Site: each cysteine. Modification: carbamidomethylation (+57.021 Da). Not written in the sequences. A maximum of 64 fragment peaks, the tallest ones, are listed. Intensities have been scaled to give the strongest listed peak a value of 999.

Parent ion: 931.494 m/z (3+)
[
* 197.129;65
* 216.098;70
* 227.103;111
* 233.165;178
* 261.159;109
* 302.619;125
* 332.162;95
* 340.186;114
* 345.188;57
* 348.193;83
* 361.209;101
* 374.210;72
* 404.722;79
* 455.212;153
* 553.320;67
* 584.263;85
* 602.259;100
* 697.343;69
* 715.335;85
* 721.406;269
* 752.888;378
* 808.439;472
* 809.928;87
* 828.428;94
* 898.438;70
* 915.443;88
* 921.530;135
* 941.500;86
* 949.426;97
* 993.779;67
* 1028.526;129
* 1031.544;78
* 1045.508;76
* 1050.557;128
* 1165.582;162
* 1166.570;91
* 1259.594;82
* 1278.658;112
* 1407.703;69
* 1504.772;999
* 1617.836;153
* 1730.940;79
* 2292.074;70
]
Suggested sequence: FLSPNTAAM(ox)LLIPELDEISPAHLQR
Assignment confidence: very high
Mods: oxidation on M9; Elemental formula: C125H202N32O38S; Monoisotopic mass: 2791.4579 Da; Explained intensity: 75%; Bonds covered: 14 of 24; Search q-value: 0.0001; Measured neutral mass: 2791.460 Da; Order not shown by the fragments: F1-L2, P4-A7, A8-L10, P20-A21, H22-R25
Explained peaks:
y13: 1504.772
y7: 808.439
y13 2+: 752.888
y6: 721.406
a2: 233.165
y10: 1165.582
int(PELD): 455.212
y14: 1617.836
y8: 921.530
y9: 1050.557
int(IPE): 340.186
y11: 1278.658
int(PE): 227.103
b2: 261.159
y6 2+: 361.209
int(PNTAAM(ox)): 602.259
int(AM(ox)L): 332.162
b3: 348.193
y15: 1730.940
y7 2+: 404.722
y18 2+: 1031.544
b10-NH3: 1045.508
int(M(ox)LL): 374.210
int(NT): 216.098
y12: 1407.703
y4: 553.320

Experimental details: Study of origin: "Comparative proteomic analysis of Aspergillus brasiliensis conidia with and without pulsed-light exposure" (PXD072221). The origin of the sample is Aspergillus brasiliensis CBS 101740. Sample details: strain: CBS 101740; material: conidia; treatment: untreated control; dose: 0 J/cm2. Digestion of the proteins employed trypsin. Run on Q Exactive HF.